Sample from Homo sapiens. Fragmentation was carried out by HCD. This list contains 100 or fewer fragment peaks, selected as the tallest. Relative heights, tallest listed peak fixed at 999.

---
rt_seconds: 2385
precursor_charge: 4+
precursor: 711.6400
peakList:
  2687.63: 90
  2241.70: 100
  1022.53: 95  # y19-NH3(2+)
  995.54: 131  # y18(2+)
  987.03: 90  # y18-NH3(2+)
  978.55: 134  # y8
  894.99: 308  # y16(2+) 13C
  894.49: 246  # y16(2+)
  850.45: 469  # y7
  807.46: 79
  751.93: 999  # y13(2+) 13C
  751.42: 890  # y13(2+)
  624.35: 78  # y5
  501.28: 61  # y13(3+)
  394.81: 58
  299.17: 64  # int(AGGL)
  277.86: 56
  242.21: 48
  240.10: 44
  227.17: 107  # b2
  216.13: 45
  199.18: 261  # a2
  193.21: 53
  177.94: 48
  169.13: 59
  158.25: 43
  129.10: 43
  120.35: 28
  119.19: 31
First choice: IIEQAGGLATTGTQPVLDVKPEAIHQR picked at isotope +1 90%
PTMs: none; Formula: C124H208N36O40; Theoretical neutral mass: 2841.5349 Da; Share of listed intensity explained: 83%; Cleavages seen: 7 of 26; Organism: Homo sapiens; Order not shown by the fragments: E3-A9, G12-Q14, P15-V19, P21-E22, A23-R27